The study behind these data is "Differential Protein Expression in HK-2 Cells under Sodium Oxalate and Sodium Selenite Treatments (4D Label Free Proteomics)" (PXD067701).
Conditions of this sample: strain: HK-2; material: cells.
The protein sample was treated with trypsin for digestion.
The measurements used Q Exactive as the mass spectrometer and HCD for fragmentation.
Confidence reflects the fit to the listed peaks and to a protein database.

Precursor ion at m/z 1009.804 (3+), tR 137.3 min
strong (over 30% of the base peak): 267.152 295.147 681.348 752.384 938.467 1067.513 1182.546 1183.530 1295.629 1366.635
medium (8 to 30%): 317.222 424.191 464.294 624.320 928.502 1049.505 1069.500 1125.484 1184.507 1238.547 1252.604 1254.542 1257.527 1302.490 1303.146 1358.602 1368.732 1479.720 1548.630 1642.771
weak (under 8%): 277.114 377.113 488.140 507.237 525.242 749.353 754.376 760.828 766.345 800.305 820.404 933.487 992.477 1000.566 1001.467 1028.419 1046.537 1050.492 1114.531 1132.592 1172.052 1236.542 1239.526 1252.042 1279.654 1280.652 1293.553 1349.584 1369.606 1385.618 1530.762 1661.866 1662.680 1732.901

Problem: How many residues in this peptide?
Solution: The peptide has 25 residues.

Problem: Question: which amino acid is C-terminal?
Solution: Lysine (K).

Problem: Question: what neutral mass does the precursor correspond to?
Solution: 3026.390 Da. Working: subtract the proton mass 1.00728 from the m/z, then multiply by 3.

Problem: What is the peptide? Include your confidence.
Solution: FFETC(cam)DLDNDKYIALDEWAGC(cam)FGIK
Assignment confidence: very strong, 99%

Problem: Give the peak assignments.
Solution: 267.152 a2; 295.147 b2; 317.222 y3; 424.191 b3; 464.294 y4; 507.237 b4-18; 525.242 b4; 624.320 y5; 681.348 y6; 752.384 y7; 800.305 b6; 938.467 y8; 1028.419 b8; 1049.505 y9-18; 1050.492 y9-17; 1067.513 y9; 1114.531 y19^2+; 1172.052 y20^2+; 1182.546 y10; 1252.042 y21^2+; 1295.629 y11; 1358.602 y23-17^2+; 1366.635 y12; 1479.720 y13; 1548.630 b12; 1642.771 y14

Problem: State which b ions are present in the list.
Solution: b2, b3, b4, b6, b8 and b12.